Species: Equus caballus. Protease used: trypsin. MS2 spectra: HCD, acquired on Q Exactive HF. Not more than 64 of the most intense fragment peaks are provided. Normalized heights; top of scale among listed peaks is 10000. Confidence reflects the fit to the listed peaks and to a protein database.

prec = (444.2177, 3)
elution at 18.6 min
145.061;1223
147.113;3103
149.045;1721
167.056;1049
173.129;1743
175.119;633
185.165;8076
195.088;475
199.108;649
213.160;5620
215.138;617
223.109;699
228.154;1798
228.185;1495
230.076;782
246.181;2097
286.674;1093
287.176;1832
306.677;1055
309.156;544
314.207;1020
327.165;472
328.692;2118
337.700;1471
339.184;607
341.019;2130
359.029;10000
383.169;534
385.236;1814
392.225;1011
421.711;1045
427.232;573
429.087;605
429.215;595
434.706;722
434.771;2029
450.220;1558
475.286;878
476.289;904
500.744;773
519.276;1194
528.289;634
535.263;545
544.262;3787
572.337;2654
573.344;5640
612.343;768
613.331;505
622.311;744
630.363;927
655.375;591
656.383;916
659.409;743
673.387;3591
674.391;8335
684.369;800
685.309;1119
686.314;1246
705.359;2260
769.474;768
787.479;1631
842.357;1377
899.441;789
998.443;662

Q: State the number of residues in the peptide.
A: Its length is 13 residues.

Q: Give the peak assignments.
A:
b2 145.061
y1 147.113
y2 246.181
y7++ 421.711
y8++ 450.220
y9++ 500.744
y5 519.276
y10++ 544.262
y12++ 622.311
y6 705.359
y8 899.441

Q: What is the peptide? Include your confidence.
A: SGVSTGHWSGEVK
Confidence: near certain